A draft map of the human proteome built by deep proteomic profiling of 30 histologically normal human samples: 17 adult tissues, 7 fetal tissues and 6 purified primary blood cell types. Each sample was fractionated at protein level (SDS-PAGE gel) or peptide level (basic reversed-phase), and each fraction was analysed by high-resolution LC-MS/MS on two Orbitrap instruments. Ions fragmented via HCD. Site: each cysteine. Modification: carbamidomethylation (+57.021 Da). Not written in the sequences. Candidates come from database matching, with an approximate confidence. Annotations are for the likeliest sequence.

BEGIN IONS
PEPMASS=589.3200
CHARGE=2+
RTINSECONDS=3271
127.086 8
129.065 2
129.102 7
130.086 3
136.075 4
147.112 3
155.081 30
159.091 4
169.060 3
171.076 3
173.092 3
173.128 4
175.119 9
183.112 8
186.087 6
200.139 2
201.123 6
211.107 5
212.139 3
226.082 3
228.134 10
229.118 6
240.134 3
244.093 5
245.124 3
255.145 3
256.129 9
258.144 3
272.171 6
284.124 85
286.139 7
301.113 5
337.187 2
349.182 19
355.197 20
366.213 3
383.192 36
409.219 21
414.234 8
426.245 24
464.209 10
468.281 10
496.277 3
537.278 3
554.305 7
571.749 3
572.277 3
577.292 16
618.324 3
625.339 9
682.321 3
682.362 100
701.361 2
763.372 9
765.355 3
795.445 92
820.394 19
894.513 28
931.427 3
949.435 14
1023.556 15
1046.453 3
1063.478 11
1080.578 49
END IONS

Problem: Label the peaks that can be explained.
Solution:
y1: 175.12
y2: 272.17
y4: 426.25
y5: 554.31
y6: 625.34
y7: 682.36
y8: 795.45
y9: 894.51
y10: 1023.56
y11: 1080.58
b2: 155.08
b3: 284.12
b4: 383.19
b5: 496.28
y2-NH3: 255.15
y4-NH3: 409.22
y5-NH3: 537.28
a2: 127.09
a3: 256.13
a4: 355.20
a5: 468.28
int GA: 129.07
int EV-CO: 201.12
int EV-H2O: 211.11
int EV: 229.12
int GEV: 286.14

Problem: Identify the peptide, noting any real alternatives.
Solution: PGEVLGAQPGPR [99%]

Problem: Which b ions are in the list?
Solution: b2, b3, b4 and b5.

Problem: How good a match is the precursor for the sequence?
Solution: The mass error is +0.3 ppm, as the calculated m/z is 589.3198.

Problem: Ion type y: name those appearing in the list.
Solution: y1, y2, y4, y5, y6, y7, y8, y9, y10 and y11.

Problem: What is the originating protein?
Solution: Collagen alpha-2(IV) chain (COL4A2, P08572), residues 773 to 784.